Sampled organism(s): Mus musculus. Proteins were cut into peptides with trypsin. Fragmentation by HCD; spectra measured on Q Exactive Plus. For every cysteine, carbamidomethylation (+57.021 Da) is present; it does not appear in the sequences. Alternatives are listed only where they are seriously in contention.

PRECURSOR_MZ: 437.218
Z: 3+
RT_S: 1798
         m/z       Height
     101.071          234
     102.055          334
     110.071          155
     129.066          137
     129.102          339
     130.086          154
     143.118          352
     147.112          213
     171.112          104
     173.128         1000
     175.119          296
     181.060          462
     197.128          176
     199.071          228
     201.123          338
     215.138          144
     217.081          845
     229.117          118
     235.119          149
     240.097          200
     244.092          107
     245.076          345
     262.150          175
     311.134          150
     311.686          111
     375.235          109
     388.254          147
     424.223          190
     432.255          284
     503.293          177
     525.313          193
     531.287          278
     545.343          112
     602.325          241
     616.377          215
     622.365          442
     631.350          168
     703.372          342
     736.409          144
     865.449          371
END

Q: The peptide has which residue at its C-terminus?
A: Lysine, K.

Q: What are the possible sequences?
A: DETVENPHLQK (high, 99%)

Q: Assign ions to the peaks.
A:
  217.081 a2
  622.365 y5
  865.449 y7
  245.076 b2
  129.102 y1-H2O
  102.055 imm. E
  101.071 imm. Q
  147.112 y1
  525.313 y4
  424.223 y7-H2O²⁺
  110.071 imm. H
  130.086 y1-NH3
  388.254 y3
  736.409 y6
  311.686 y5²⁺

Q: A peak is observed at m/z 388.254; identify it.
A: The ion observed at m/z 388.254 is y3. It represents the last 3 residues (LQK), charge 1+.